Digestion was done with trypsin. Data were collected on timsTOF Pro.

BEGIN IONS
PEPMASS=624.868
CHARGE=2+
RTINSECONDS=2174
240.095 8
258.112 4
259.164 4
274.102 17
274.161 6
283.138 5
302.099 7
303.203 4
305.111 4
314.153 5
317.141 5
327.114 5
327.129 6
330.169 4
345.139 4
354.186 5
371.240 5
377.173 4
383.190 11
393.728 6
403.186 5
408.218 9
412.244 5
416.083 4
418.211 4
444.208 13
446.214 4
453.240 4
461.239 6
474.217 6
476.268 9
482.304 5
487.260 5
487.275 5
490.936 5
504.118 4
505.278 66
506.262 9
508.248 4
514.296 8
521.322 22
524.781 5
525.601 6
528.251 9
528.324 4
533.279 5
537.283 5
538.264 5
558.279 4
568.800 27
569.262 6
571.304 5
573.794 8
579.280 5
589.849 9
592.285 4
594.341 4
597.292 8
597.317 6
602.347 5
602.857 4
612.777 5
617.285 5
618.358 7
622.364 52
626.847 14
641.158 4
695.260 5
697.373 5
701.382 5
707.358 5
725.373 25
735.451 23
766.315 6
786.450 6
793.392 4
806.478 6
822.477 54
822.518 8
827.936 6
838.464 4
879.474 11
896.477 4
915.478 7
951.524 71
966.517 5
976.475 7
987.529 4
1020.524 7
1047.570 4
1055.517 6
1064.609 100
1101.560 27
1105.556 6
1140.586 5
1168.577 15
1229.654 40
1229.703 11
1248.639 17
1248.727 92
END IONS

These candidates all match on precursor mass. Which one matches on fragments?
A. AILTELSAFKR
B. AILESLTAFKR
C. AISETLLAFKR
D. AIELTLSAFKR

B

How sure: 0.99
Annotated peaks: 521.322 (y4), 622.364 (y5), 735.451 (y6), 822.477 (y7), 951.524 (y8), 476.268 (y8++), 1064.609 (y9), 514.296 (b5), 1047.570 (y9-NH3), 1248.727 (p)